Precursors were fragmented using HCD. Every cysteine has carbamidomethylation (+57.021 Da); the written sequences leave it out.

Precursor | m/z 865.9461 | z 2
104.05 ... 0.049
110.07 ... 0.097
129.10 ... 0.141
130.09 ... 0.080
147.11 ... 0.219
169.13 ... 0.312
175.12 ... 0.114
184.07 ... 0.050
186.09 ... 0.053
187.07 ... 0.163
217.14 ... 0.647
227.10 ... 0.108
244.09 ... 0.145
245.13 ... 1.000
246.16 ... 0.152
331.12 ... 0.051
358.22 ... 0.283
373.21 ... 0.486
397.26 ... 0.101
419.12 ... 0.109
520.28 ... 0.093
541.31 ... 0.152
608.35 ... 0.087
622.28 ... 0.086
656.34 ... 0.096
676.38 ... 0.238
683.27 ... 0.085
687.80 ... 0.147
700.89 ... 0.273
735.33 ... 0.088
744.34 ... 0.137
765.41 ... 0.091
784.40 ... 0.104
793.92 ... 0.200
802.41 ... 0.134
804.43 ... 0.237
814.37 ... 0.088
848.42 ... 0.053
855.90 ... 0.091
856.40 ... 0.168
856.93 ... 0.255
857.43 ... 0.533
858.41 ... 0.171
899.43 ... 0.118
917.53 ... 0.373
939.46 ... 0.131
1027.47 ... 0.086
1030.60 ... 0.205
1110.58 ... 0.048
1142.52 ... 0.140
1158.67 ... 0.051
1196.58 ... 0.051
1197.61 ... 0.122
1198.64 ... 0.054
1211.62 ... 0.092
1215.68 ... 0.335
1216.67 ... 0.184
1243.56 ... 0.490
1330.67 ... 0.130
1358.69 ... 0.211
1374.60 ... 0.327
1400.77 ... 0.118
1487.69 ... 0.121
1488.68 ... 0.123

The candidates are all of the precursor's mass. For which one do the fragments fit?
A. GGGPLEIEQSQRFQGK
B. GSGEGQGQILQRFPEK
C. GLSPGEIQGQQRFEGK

B, namely GSGEGQGQILQRFPEK.

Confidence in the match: 99%
Fragment annotation: p-NH3++ 857.43, y3 373.21, y7 917.53, y10 1215.68, y12++ 700.89, p-H2O++ 856.93, y5 676.38, y6 804.43, y1 147.11, b13 1358.69, y8 1030.60, y14++ 793.92, int GEG 244.09, y1-H2O 129.10, y12 1400.77, y4 520.28, b12 1211.62, y13++ 765.41, b9 814.37, y10++ 608.35, b8-H2O 683.27, y1-NH3 130.09, y9 1158.67, b4 331.12, b3-H2O 184.07